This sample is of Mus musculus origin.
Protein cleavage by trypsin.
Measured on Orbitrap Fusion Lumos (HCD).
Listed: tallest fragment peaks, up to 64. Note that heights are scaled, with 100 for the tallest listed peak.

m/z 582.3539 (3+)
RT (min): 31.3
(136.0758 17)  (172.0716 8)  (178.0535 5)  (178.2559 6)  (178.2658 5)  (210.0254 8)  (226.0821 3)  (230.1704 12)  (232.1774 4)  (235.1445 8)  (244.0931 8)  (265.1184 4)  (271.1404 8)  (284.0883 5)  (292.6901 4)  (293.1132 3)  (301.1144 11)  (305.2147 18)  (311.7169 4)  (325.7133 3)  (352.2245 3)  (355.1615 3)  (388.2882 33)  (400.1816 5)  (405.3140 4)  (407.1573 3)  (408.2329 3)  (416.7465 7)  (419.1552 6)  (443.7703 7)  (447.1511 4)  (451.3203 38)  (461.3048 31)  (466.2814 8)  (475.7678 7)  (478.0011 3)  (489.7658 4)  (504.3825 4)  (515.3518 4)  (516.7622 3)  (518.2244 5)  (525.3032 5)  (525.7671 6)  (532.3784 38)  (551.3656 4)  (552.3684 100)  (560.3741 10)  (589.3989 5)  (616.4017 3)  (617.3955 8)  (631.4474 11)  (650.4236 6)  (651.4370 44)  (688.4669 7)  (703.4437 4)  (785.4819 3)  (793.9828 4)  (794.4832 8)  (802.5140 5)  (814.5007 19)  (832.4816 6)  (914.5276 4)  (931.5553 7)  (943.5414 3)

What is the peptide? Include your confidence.
VK[+304.2071]VGNEYVTK[+304.2071]
Certainty: near certain

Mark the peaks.
451.32 = y1+, 552.37 = y2+, 651.44 = y3+, 814.50 = y4+, 943.54 = y5+, 532.38 = b2+, 631.45 = b3+, 688.47 = b4+, 802.51 = b5+, 931.56 = b6+, 466.28 = b6++, 515.35 = b2-NH3+, 785.48 = b5-NH3+, 914.53 = b6-NH3+, 504.38 = a2+, 172.07 = internal GN, 226.08 = internal NE-H2O, 244.09 = internal NE, 265.12 = internal EY-CO, 271.14 = internal VGN, 293.11 = internal EY, 301.11 = internal GNE, 400.18 = internal VGNE, 407.16 = internal NEY, 589.40 = internal K[+304.2071]VG, 703.44 = internal K[+304.2071]VGN, 136.08 = imm(Y), 305.21 = whole tag